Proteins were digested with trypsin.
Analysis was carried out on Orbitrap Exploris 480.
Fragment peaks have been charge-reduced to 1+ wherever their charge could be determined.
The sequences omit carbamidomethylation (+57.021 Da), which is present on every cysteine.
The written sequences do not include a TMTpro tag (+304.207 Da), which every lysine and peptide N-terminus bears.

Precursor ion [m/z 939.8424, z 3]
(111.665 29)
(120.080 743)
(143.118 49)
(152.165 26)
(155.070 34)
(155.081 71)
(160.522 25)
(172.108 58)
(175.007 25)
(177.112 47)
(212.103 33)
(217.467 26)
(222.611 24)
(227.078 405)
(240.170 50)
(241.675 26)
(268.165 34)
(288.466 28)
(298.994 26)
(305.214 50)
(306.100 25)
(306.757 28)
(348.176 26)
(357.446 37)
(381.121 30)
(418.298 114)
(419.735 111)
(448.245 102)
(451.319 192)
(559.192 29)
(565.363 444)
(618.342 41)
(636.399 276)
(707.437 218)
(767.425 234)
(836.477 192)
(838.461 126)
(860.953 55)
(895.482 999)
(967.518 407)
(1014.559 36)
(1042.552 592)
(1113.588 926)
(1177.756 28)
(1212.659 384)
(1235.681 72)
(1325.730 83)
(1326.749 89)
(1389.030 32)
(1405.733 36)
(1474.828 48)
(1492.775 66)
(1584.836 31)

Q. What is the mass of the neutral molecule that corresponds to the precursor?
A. Take the m/z, subtract 1.00728, multiply what remains by 3, and you get 2816.505 Da.

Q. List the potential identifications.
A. LFSDAGFAVISGGGPGIMEAANK
P(correct): 0.99

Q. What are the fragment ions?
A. b6 (895.48), b8 (1113.59), imm F (120.08), b7 (1042.55), b2 (565.36), y6 (967.52), b9 (1212.66), y3 (636.40), b4 (767.43), y4 (707.44), y5 (836.48), y1 (451.32), b5 (838.46), b1 (418.30), b10 (1325.73), internal-GP (155.08), y13 (1492.78), intact tag (305.21), y12 (1405.73), a7 (1014.56), internal-PGI (268.17), internal-GGP (212.10)

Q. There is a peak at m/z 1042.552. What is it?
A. Identity of m/z 1042.552: b7 - the first 7 residues (LFSDAGF), charge 1+.

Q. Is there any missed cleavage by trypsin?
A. Zero missed sites.

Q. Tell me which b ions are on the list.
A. b1, b2, b4, b5, b6, b7, b8, b9 and b10.